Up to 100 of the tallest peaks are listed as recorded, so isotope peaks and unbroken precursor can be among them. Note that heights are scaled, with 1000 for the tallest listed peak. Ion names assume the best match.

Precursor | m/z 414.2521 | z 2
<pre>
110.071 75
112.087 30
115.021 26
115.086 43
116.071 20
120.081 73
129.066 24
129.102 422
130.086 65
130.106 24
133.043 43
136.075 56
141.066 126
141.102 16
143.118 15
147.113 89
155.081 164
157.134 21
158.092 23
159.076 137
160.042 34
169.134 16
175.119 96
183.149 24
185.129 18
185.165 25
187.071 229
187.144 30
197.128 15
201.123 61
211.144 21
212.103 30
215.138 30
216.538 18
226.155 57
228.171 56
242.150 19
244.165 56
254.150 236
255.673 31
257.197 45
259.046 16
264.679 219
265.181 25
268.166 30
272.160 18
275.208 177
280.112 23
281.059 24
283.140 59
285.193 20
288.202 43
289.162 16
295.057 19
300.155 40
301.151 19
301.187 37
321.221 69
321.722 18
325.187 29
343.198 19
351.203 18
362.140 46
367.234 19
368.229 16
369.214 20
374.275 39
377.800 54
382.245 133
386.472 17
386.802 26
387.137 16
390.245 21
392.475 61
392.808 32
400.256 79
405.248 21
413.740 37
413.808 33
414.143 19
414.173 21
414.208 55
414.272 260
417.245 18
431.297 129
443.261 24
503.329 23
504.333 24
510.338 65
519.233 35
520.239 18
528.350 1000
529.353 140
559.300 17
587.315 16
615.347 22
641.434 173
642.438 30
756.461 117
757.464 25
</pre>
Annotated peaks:
147.113  y1 +K
275.208  y2 +K
374.275  y3 +V
431.297  y4 +G
528.350  y5 +P
264.679  y5++
641.434  y6 +L
321.221  y6++
756.461  y7 +D
187.071  b2 +AD
300.155  b3 +L
129.102  y1-H2O
130.086  y1-NH3
257.197  y2-H2O
159.076  a2
272.160  a3
405.248  precursor-H2O++
155.081  int PG
183.149  int LP-CO
211.144  int LP
228.171  int VK
254.150  int PGV
268.166  int LPG
285.193  int GVK
367.234  int LPGV
382.245  int PGVK
130.106  y1-H2O isotope
265.181  y5++ isotope
321.722  y6++ isotope
529.353  y5 isotope
642.438  y6 isotope
757.464  y7 isotope
Possible identities: {"ADLPGVKK": "99%"}
Molecular formula: C37H66N10O11; Monoisotopic mass: 826.4913 Da; Explained intensity: 61%; Bond coverage: 7 of 7; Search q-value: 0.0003; Observed mass: 826.490 Da; Stretches of unproven order: none

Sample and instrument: Sample conditions: organism: Glycine max; material: soybean protein isolate; extract: alkaline extraction, acid precipitation, soluble at pH 7.2, ultrafiltration 3 kDa. Proteins were subjected to digestion with trypsin. MS2 spectra: HCD, acquired on Orbitrap Exploris 480.